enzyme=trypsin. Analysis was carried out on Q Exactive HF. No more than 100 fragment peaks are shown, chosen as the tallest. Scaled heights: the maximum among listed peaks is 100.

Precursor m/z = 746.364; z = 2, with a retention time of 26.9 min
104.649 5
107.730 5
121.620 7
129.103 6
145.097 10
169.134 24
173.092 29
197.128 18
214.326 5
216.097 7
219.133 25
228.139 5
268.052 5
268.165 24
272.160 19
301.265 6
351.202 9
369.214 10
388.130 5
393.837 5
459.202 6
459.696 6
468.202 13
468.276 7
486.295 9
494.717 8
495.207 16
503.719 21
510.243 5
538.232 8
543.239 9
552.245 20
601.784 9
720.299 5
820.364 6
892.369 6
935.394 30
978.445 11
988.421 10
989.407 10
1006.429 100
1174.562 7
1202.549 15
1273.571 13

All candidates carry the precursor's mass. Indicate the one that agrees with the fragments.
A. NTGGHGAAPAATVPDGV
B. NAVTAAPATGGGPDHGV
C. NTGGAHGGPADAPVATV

NTGGAHGGPADAPVATV, option C.

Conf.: confident, 99%
Fragment matches: 145.097 -> AT-CO internal, 169.134 -> PV-CO internal, 173.092 -> AT internal, 197.128 -> PV internal, 216.097 -> b2, 219.133 -> y2, 268.165 -> APV internal, 272.160 -> y3-H2O, 369.214 -> PVAT internal, 468.202 -> b11^2+, 468.276 -> y5-H2O, 486.295 -> y5, 494.717 -> b12-H2O^2+, 495.207 -> b12-NH3^2+, 503.719 -> b12^2+, 510.243 -> a6, 538.232 -> b6, 543.239 -> b13-H2O^2+, 552.245 -> b13^2+, 601.784 -> b14^2+, 820.364 -> b10, 935.394 -> b11, 988.421 -> b12-H2O, 989.407 -> b12-NH3, 1006.429 -> b12, 1174.562 -> a14, 1202.549 -> b14